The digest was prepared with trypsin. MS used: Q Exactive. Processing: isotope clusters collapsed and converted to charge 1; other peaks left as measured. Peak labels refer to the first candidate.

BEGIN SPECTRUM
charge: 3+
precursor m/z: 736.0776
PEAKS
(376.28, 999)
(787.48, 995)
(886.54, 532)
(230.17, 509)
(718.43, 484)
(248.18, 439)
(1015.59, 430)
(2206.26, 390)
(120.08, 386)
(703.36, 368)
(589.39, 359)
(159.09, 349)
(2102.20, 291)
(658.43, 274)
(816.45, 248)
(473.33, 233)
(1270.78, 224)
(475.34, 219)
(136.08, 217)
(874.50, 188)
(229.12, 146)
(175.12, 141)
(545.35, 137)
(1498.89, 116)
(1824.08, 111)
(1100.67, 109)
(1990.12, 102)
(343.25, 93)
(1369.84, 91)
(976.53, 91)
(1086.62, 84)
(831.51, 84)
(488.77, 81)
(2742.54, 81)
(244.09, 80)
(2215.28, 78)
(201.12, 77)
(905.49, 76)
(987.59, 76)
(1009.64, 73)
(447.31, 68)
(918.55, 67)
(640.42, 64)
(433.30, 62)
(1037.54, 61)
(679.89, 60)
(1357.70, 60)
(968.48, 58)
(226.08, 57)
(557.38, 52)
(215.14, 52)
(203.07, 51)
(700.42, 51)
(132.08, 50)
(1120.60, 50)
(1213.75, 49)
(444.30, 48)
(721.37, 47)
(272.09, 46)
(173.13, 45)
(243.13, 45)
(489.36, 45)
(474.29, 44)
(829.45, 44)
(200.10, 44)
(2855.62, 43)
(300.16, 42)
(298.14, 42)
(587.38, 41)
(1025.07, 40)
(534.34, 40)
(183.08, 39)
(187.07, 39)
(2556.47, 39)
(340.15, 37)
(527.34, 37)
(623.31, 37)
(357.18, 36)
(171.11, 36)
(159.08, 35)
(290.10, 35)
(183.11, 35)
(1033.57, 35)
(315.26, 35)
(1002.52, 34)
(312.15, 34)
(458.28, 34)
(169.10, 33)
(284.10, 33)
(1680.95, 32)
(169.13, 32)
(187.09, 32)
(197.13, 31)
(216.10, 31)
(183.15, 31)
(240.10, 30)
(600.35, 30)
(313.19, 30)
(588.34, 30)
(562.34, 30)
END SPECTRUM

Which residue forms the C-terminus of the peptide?
It is lysine (K).

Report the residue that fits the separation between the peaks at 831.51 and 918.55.
They sit 87.04 apart, and that matches serine (S) (residue mass 87.03).

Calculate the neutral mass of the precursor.
2205.211 Da, calculated as (m/z − 1.00728) × 3.

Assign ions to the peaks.
y1 +K[TMT6plex] 376.28, y2 +V 475.34, y3 +N 589.39, y4 +E 718.43, y5 +I 831.51, y6 +S 918.55, y7 +D 1033.57, y8 +S 1120.60, b2 +[TMT6plex]-TI 444.30, b3 +T 545.35, b4 +L 658.43, b5 +E 787.48, b6 +V 886.54, b7 +E 1015.59, b8 +A 1086.62, y4-18 700.42, b3-18 527.34, b4-18 640.42, b11-18 1357.70, a7 987.59, internal SDS-18 272.09, internal SDS 290.10, internal VEA 300.16, internal IEN 357.18, intact tag 230.17

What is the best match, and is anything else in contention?
[TMT6plex]-TITLEVEASDSIENVK[TMT6plex]
Assignment confidence: 0.98

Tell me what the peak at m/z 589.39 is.
m/z 589.39 corresponds to y3, i.e. the last 3 residues (NVK), charge 1+.

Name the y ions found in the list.
y1, y2, y3, y4, y5, y6, y7 and y8.

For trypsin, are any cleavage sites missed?
No missed sites.